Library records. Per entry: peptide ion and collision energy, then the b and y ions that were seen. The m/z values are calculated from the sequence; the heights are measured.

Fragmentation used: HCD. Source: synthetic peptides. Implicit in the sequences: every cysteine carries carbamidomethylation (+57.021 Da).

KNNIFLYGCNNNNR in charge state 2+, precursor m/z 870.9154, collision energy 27
175.119 | 4 y1
243.145 | 8 b2
357.188 | 6 b3
403.205 | 4 y3
470.272 | 22 b4
517.248 | 3 y4
617.341 | 15 b5
631.291 | 5 y5
730.425 | 23 b6
791.321 | 8 y6
806.868 | 3 y13^2+
848.343 | 72 y7
893.488 | 20 b7
950.509 | 2 b8
1011.406 | 78 y8
1124.490 | 54 y9
1224.583 | 3 b10
1271.559 | 100 y10
1384.643 | 13 y11
1498.686 | 19 y12
1566.712 | 2 b13
1612.729 | 12 y13

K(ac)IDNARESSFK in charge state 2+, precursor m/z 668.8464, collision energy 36
147.113 | 40 y1
284.197 | 15 b2
294.181 | 20 y2
399.224 | 7 b3
468.245 | 13 y4
469.738 | 6 y8^2+
584.304 | 5 b5
824.426 | 6 y7
869.448 | 6 b7
938.469 | 37 y8
956.480 | 6 b8
1043.512 | 32 b9
1053.496 | 100 y9
1166.580 | 25 y10
1190.580 | 6 b10

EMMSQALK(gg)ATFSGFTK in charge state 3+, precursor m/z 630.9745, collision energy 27
147.113 | 12 y1
248.160 | 10 y2
261.090 | 25 b2
343.679 | 6 y6^2+
394.203 | 6 y7^2+
452.250 | 16 y4
539.282 | 44 y5
550.790 | 56 y9^2+
607.332 | 28 y10^2+
642.851 | 27 y11^2+
678.259 | 10 b6
686.351 | 73 y6
706.880 | 6 y12^2+
750.396 | 46 y13^2+
787.398 | 72 y7
791.343 | 5 b7
815.917 | 57 y14^2+
858.436 | 100 y8
881.437 | 6 y15^2+
1100.573 | 14 y9
1213.658 | 5 y10
1284.695 | 7 y11

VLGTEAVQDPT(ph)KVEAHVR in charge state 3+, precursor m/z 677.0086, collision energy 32
175.119 | 19 y1
213.160 | 40 b2
270.181 | 7 b3
411.246 | 8 y3
482.283 | 15 y4
611.326 | 22 y5
680.324 | 7 y11^2+
710.394 | 13 y6
729.859 | 16 y12^2+
765.377 | 24 y13^2+
829.898 | 10 y14^2+
838.489 | 10 y7
880.422 | 10 y15^2+
908.933 | 100 y16^2+
965.475 | 20 y17^2+
1116.556 | 24 y9

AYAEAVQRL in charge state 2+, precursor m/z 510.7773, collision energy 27
235.108 | 93 b2
288.203 | 11 y2
306.145 | 33 b3
358.208 | 2 y6^2+
393.727 | 10 y7^2+
416.262 | 28 y3
435.187 | 13 b4
445.230 | 5 b8^2+
475.259 | 9 y8^2+
506.225 | 7 b5
515.330 | 37 y4
586.367 | 62 y5
605.293 | 3 b6
715.410 | 49 y6
786.447 | 100 y7
949.510 | 2 y8

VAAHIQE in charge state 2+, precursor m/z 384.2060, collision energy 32
148.060 | 48 y1
171.113 | 42 b2
242.150 | 31 b3
379.209 | 100 b4
389.203 | 21 y3
492.293 | 24 b5
526.262 | 53 y4
597.299 | 37 y5
620.352 | 22 b6
668.336 | 90 y6

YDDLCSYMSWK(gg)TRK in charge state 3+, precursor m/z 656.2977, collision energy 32
147.113 | 10 y1
279.098 | 48 b2
303.214 | 12 y2
394.124 | 76 b3
404.262 | 32 y3
416.743 | 6 y5^2+
460.259 | 10 y6^2+
507.209 | 4 b4
525.779 | 14 y7^2+
607.311 | 22 y8^2+
646.399 | 36 y4
650.827 | 48 y9^2+
730.842 | 100 y10^2+
787.384 | 42 y11^2+
832.479 | 39 y5
844.898 | 66 y12^2+
902.411 | 59 y13^2+
919.511 | 100 y6
1050.551 | 71 y7
1213.615 | 33 y8
1300.647 | 44 y9
1460.677 | 13 y10

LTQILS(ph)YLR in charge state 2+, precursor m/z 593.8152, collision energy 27
175.119 | 30 y1
215.139 | 71 b2
288.203 | 17 y2
343.198 | 74 b3
366.178 | 12 y5^2+
422.720 | 4 y6^2+
451.266 | 21 y3
456.282 | 37 b4
486.749 | 44 y7^2+
537.273 | 41 y8^2+
569.366 | 7 b5
618.265 | 67 y4
731.349 | 62 y5
844.433 | 100 y6
972.491 | 18 y7
1073.539 | 26 y8

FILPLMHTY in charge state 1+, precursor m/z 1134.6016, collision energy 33
261.160 | 46 b2
283.129 | 12 y2
374.244 | 23 b3
420.188 | 89 y3
471.297 | 31 b4
551.228 | 29 y4
584.381 | 17 b5
664.312 | 8 y5
715.421 | 14 b6
761.365 | 100 y6
852.480 | 27 b7
874.449 | 17 y7
953.528 | 15 b8

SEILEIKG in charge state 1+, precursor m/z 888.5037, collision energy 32
204.134 | 33 y2
217.082 | 48 b2
317.218 | 32 y3
330.166 | 100 b3
443.250 | 63 b4
446.261 | 14 y4
559.345 | 10 y5
572.293 | 75 b5
672.429 | 8 y6
685.377 | 7 b6

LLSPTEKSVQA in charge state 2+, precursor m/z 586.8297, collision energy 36
218.114 | 15 y2
227.175 | 100 b2
314.207 | 21 b3
317.182 | 2 y3
430.230 | 33 y8^2+
473.746 | 4 y9^2+
532.309 | 22 y5
641.350 | 2 b6
661.352 | 19 y6
762.399 | 26 y7
856.477 | 5 b8
859.452 | 48 y8
946.484 | 38 y9
955.546 | 2 b9
1059.568 | 3 y10

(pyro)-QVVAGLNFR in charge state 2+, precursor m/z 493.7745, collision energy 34
175.119 | 14 y1
211.108 | 5 b2
310.176 | 41 b3
322.187 | 7 y2
381.213 | 10 b4
436.230 | 24 y3
438.235 | 9 b5
549.314 | 15 y4
606.336 | 100 y5
677.373 | 85 y6
776.441 | 5 y7

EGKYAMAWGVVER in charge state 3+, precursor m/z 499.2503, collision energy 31
175.119 | 12 y1
202.119 | 1 y3^2+
251.653 | 1 y4^2+
304.162 | 6 y2
373.203 | 3 y6^2+
403.230 | 34 y3
478.230 | 1 b4
502.298 | 18 y4
549.267 | 4 b5
559.320 | 100 y5
680.307 | 5 b6
745.399 | 22 y6
751.344 | 14 b7
816.436 | 7 y7
994.445 | 3 b9